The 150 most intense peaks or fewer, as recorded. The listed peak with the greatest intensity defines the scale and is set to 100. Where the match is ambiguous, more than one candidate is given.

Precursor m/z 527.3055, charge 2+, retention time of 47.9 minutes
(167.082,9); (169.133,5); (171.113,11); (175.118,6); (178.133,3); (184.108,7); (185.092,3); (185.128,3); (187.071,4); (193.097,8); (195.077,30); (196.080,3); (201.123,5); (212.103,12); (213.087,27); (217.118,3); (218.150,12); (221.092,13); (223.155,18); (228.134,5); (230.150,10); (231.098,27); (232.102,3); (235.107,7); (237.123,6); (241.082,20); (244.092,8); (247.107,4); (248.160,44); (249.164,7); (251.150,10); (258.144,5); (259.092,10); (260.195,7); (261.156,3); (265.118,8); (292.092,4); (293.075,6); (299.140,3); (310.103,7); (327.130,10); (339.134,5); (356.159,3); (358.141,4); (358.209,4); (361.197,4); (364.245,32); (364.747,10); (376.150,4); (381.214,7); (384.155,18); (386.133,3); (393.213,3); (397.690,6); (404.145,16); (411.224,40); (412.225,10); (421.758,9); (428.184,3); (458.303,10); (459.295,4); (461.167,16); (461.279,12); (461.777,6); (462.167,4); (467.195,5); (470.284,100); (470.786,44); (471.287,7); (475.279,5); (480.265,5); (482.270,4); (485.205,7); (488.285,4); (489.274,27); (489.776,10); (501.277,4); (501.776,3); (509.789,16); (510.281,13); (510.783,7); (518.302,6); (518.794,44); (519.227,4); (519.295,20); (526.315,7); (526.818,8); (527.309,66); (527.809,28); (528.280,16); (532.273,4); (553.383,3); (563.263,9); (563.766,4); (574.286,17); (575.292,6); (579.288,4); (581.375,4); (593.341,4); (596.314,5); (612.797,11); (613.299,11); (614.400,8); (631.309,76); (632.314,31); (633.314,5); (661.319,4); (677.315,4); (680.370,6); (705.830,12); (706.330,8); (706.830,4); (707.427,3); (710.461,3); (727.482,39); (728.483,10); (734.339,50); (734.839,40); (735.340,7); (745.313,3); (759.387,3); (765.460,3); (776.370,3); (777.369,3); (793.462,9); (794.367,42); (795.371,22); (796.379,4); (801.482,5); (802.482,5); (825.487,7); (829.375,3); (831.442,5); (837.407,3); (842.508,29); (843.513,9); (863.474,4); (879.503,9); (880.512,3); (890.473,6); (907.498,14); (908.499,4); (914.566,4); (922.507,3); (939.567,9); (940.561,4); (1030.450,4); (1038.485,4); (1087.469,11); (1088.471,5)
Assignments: y2 +LK 260.195; y5 +RPT 614.400; y6 +L 727.482; y6++ 364.245; y7 +D 842.508; y7++ 421.758; y8 +P 939.567; y8++ 470.284; b2 +NP 212.103; b3 +D 327.130; b5 +LR 596.314; b8 +PTL 907.498; y6-NH3 710.461; y7-NH3 825.487; y8-H2O++ 461.279; b2-NH3 195.077; b3-NH3 310.103; b5-NH3 579.288; b8-NH3 890.473; a2 184.108; a8 879.503; prec-H2O++ 518.302; prec-NH3++ 518.794; prec++ 527.309; int. PDLR 482.270; int. PDLRPT 680.370; b2-NH3 iso1 196.080; y6++ iso1 364.747; y8-H2O++ iso1 461.777; y8++ iso1 470.786; y8++ iso2 471.287; prec-NH3++ iso1 519.295; prec++ iso1 527.809; y6 iso1 728.483; y7 iso1 843.513; a8 iso1 880.512; b8 iso1 908.499
Peptide call: NPDLRPTLK - 0.99
Mass error: -1.3 ppm | Backbone bonds with an ion: 7 of 8 | Taxon: Aquifex aeolicus | Termini: one end was not made by the enzyme

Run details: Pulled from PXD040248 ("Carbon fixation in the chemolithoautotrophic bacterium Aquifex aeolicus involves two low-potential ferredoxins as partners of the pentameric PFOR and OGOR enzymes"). Species: Aquifex aeolicus. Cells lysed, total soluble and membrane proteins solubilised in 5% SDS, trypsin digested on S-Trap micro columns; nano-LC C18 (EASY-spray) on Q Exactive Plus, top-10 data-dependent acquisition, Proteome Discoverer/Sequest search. Recorded for this sample: strain: VF5; material: cells; medium: SME mineral medium with thiosulfate under H2/CO2; time: late exponential phase; extract: total protein extract (5% SDS), S-Trap digestion. The proteins underwent trypsin digestion. Ion dissociation was performed by HCD.